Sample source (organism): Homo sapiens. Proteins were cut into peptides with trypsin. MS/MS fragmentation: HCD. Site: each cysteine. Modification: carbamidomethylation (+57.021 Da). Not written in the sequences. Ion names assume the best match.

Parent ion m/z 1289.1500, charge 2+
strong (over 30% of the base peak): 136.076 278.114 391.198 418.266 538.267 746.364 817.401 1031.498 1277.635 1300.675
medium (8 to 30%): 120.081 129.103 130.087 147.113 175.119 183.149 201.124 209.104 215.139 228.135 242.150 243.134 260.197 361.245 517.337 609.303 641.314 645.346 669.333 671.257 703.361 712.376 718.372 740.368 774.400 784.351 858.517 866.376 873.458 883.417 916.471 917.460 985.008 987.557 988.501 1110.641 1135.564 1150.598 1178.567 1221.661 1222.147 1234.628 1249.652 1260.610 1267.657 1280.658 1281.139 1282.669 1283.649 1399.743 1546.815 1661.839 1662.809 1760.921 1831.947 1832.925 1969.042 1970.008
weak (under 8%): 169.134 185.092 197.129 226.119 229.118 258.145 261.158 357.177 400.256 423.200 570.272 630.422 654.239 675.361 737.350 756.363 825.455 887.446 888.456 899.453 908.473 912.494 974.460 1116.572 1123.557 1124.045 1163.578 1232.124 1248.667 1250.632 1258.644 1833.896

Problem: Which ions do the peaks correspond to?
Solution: 147.11 is y1 +K; 260.20 is y2 +L; 361.25 is y3 +T; 418.27 is y4 +G; 517.34 is y5 +V; 630.42 is y6 +L; 987.56 is y9 +ENN; 1300.68 is y12 +PSE; 1399.74 is y13 +V; 1546.82 is y14 +F; 1661.84 is y15 +D; 1760.92 is y16 +V; 1831.95 is y17 +A; 985.01 is y18²⁺ +H; 1150.60 is y21²⁺ +LFA; 1232.12 is y22²⁺ +Y; 278.11 is b2 +[+43.0058]-AY; 391.20 is b3 +L; 538.27 is b4 +F; 609.30 is b5 +A; 746.36 is b6 +H; 817.40 is b7 +A; 916.47 is b8 +V; 1031.50 is b9 +D; 1178.57 is b10 +F; 1277.64 is b11 +V; 974.46 is b17²⁺; 129.10 is y1-H2O; 130.09 is y1-NH3; 400.26 is y4-H2O; 1282.67 is y12-H2O; 1283.65 is y12-NH3; 718.37 is a6; 169.13 is internal VP-CO; 185.09 is internal PS; 197.13 is internal VP; 209.10 is internal AH; 215.14 is internal TL; 228.14 is internal NL; 258.15 is internal VGT; 261.16 is internal LF; 423.20 is internal HAVD; 120.08 is F immonium; 136.08 is Y immonium

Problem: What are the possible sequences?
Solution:
1. [+43.0058]-AYLFAHAVDFVPSEENNLVGTLK: 99%

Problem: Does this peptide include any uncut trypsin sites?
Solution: Missed sites: 0.

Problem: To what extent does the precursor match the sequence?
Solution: Calculated m/z: 1289.1528; error: -2.2 ppm.

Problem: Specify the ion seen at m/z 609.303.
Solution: The peak at m/z 609.303 is the ion b5, which here means the first 5 residues (AYLFA), charge 1+.